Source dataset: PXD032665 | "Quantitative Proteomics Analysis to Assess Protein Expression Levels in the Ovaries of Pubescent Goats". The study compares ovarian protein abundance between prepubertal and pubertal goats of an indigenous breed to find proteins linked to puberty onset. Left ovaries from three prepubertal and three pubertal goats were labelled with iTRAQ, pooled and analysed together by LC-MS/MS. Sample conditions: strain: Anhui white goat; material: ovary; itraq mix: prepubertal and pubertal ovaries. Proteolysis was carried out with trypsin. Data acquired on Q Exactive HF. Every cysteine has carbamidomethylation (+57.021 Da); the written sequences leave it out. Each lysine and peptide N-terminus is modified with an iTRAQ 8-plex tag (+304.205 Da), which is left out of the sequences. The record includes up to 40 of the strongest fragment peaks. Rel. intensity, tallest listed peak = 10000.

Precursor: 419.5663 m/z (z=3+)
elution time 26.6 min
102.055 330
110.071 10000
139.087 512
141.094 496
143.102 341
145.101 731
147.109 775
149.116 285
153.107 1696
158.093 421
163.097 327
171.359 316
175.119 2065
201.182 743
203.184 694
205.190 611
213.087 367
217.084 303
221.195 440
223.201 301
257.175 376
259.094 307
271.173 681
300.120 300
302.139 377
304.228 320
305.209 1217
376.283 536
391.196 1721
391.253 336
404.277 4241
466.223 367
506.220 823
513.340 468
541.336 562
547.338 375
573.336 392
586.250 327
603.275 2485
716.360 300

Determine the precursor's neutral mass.
With 1.00728 as the proton mass, (m/z − 1.00728) × 3 = 1255.677 Da.

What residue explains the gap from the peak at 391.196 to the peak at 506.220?
Between the peaks lies a gap of 115.024, matching aspartate (D), for which the residue mass is 115.027.

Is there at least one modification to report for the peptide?
No, none to report.

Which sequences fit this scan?
VHLPDSER
Confidence in the match: confident, 99%
Other possibilities: n/a

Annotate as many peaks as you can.
mz,ion
175.119,y1
391.196,y3
506.220,y4
603.275,y5
302.139,y5++
716.360,y6
404.277,b1
541.336,b2
271.173,b2++
158.093,y1-NH3
586.250,y5-NH3
376.283,a1
513.340,a2
213.087,int. PD
300.120,int. PDS
102.055,imm E
110.071,imm H

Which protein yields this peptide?
Syndecan (SDC2, A0A8C2PAF2), residues 422 to 429.